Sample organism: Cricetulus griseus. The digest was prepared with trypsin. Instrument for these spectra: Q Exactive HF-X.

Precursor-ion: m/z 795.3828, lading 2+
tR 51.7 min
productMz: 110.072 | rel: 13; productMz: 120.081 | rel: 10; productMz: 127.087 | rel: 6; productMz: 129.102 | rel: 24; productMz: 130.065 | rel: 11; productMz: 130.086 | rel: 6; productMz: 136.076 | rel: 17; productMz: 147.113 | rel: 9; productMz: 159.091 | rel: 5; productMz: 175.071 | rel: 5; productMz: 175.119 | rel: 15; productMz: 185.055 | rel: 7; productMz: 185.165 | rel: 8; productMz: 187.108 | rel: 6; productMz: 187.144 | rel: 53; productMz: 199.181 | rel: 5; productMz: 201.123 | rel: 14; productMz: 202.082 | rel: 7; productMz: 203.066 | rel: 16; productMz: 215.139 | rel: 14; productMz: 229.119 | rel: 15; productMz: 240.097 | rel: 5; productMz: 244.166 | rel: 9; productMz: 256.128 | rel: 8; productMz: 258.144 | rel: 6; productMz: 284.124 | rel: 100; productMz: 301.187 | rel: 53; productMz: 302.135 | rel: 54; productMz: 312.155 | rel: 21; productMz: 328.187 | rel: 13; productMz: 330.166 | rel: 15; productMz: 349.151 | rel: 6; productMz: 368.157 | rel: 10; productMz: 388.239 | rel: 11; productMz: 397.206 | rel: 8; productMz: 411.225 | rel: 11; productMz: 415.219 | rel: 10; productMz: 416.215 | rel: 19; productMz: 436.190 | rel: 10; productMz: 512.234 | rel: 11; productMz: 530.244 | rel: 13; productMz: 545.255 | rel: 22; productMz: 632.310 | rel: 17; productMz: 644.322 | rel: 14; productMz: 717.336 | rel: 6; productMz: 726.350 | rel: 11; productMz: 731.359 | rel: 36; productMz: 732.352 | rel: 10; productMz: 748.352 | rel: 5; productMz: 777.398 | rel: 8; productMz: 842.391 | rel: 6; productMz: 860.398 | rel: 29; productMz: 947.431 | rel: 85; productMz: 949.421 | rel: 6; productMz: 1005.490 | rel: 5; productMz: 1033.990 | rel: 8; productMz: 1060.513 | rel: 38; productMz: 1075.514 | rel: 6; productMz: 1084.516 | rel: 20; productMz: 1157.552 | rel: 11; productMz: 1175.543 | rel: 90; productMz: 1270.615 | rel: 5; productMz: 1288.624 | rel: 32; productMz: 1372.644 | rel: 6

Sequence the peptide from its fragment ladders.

The precursor sits at m/z 795.3828 with charge 2+, so the neutral mass is 1588.751 Da.

From the C-terminus, the y series, with water plus one proton (19.018) as its origin:
y1 147.113: +128.095 = K
y2 244.166: +97.053 = P
y3 301.187: +57.021 = G
y4 416.215: +115.028 = D
y5 545.255: +129.040 = E
y6 644.322: +99.067 = V
y7 731.359: +87.037 = S
y8 860.398: +129.039 = E
y9 947.431: +87.033 = S
y10 1060.513: +113.082 = L/I
y11 1175.543: +115.030 = tentatively D
y12 1288.624: +113.081 = L/I
MH+ minus the last y ion: 301.13 = an unresolved gap

Starting from a proton (1.007), the b series reads from the N-terminus:
b2 203.066: +202.059 = a gap, perhaps A + M, or C + V, or D + S
b3 302.135: +99.069 = V
b4 415.219: +113.084 = L/I
b5 530.244: +115.025 = tentatively D

These singly charged ions give only part of the sequence: <gap 202.059>VL<gap 115.025>LSESVEDGPK. Mass does not tell L from I, so L stands for either.

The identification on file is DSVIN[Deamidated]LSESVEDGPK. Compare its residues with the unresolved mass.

DS accounts for the 202.059 gap (calc. 202.059).
N[Deamidated] accounts for the 115.025 gap (calc. 115.027).
Total: 1588.747 Da calculated, 1588.751 Da from the precursor.

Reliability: 99%
Matched peaks:
  129.102 y1-H2O
  130.086 y1-NH3
  147.113 y1
  175.071 a2
  185.055 b2-H2O
  187.108 int. SV
  201.123 int. LS
  203.066 b2
  229.119 int. IN[Deamidated]
  244.166 y2
  284.124 b3-H2O
  301.187 y3
  302.135 b3
  312.155 int. LSE-H2O
  328.187 int. VIN[Deamidated]
  330.166 int. LSE
  397.206 b4-H2O
  415.219 b4
  416.215 y4
  512.234 b5-H2O
  530.244 b5
  545.255 y5
  644.322 y6
  731.359 y7
  860.398 y8
  947.431 y9
  1060.513 y10
  1175.543 y11
  1270.615 y12-H2O
  1288.624 y12